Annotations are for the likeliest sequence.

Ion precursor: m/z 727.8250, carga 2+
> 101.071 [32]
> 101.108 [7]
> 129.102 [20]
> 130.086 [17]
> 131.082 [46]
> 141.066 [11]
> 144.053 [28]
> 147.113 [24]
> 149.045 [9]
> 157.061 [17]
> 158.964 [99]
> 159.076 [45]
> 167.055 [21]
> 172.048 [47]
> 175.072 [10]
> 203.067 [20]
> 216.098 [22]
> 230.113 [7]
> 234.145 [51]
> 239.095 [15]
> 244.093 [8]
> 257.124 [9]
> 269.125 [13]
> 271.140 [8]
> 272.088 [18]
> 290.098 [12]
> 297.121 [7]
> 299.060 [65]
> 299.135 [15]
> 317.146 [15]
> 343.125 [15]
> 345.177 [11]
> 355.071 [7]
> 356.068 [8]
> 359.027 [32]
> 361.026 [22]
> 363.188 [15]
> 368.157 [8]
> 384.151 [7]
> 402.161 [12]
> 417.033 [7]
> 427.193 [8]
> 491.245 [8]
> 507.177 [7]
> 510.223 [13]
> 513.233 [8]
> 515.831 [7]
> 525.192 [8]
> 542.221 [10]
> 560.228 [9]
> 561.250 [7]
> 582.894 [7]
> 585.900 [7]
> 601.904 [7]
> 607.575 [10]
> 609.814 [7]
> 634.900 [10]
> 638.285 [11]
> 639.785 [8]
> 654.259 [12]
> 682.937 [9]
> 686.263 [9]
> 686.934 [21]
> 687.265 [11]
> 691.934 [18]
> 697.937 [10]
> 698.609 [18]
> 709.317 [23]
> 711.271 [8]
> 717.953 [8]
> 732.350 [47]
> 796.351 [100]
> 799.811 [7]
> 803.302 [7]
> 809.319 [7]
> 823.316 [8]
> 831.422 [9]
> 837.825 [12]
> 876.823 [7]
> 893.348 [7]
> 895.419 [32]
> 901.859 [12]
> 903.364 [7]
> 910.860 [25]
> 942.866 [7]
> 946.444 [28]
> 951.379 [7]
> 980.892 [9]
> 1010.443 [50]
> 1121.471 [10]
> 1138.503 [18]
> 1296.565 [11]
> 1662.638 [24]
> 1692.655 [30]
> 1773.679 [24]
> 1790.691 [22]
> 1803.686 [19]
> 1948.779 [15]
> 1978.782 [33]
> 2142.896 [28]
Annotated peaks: 101.071: imm(Q) | 101.108: imm(K) | 129.102: y1-H2O | 130.086: y1-NH3 | 131.082: a2 | 141.066: b2-H2O | 147.113: y1 | 159.076: b2 | 216.098: b3 | 230.113: internal AGT | 234.145: y2 | 299.135: b4-H2O | 317.146: b4 | 345.177: y3-H2O | 363.188: y3 | 402.161: internal GTQD | 427.193: b5-H2O | 510.223: y4 | 542.221: b6-H2O | 560.228: b6 | 638.285: y5 | 639.785: y12-H2O++ | 709.317: y6 | 732.350: y7-CH4SO | 796.351: y7 | 831.422: y8-CH4SO | 895.419: y8 | 946.444: y9-CH4SO | 1010.443: y9 | 1121.471: y10-NH3 | 1138.503: y10 | 1296.565: y12
Match: SAGTQDVSAQM[Oxidation]ESK
Probability: 99%
Lower-ranked matches: -
Modified residues: oxidation on M11; Chemical formula: C56H95N17O26S; Calculated monoisotopic mass: 1453.6355 Da; Mass error: -0.0 ppm; Backbone bonds with an ion: 12 of 13; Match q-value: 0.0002; Protein's organism: Nitrososphaera viennensis; Order not shown by the fragments: S1-A2

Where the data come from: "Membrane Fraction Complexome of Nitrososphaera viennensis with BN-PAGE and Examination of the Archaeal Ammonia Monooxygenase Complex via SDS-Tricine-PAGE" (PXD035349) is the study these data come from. The sample was obtained from Nitrososphaera viennensis EN76. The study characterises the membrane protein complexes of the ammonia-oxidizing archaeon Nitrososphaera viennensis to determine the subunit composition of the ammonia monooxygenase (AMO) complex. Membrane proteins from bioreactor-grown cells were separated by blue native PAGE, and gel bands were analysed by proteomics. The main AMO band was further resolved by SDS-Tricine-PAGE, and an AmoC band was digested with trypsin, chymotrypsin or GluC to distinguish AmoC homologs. The sample: strain: EN76; material: membrane fraction; medium: freshwater medium with ammonium chloride and pyruvate; setting: continuous bioreactor culture; extract: n-dodecyl-beta-D-maltoside solubilised membrane proteins, gel bands. Digestion of the proteins employed trypsin. MS/MS acquired on Q Exactive HF. Fragment peaks have been charge-reduced to 1+ wherever their charge could be determined.